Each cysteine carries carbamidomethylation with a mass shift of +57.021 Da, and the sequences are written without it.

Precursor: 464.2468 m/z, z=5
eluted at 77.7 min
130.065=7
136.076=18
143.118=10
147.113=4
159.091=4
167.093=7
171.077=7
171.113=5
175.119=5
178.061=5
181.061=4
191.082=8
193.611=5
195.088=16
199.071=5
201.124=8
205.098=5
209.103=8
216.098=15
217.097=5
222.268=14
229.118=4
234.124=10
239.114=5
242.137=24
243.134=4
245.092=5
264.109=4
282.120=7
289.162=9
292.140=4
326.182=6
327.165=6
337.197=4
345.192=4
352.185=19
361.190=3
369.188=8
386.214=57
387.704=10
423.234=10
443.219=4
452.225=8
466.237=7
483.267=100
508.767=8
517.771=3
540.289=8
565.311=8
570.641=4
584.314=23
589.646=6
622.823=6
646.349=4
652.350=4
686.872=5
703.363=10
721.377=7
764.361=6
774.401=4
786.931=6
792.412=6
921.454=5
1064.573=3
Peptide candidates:
1. TNFGIGHSIKDLLEAHTPPGGR (prob. 0.99)
Mods: none
Monoisotopic mass: 2316.1975 Da
Mass error: +0.1 ppm
Share of listed intensity explained: 74%
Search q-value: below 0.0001
Precursor neutral mass: 2316.198 Da
Order not shown by the fragments: T1-N2, G4-L12
Annotation:
- 175.12: y(1)+
- 289.16: y(3)+
- 386.21: y(4)+
- 193.61: y(4)++
- 483.27: y(5)+
- 242.14: y(5)++
- 584.31: y(6)+
- 721.38: y(7)+
- 361.19: y(7)++
- 792.41: y(8)+
- 921.45: y(9)+
- 517.77: y(10)++
- 652.35: y(19)+++
- 216.10: b(2)+
- 369.19: y(4)-NH3+
- 466.24: y(5)-NH3+
- 703.36: y(7)-H2O+
- 352.19: y(7)-H2O++
- 774.40: y(8)-H2O+
- 387.70: y(8)-H2O++
- 452.23: y(9)-H2O++
- 508.77: y(10)-H2O++
- 565.31: y(11)-H2O++
- 622.82: y(12)-H2O++
- 686.87: y(13)-H2O++
- 786.93: y(15)-H2O++
- 199.07: b(2)-NH3+
- 143.12: internal GI-CO
- 167.09: internal GH-CO
- 171.11: internal GI
- 195.09: internal GH
- 201.12: internal SI
- 205.10: internal FG
- 209.10: internal AH
- 229.12: internal DL
- 239.11: internal HT
- 243.13: internal LE
- 264.11: internal GHS-H2O
- 282.12: internal GHS

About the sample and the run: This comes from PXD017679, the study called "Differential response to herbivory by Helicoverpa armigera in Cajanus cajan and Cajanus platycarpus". Origin (species): Cajanus cajan. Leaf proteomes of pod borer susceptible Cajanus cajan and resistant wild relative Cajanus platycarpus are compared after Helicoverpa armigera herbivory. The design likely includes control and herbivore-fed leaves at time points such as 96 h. Experimental condition: material: leaf. Proteins were subjected to digestion with trypsin. MS instrument: Q Exactive HF.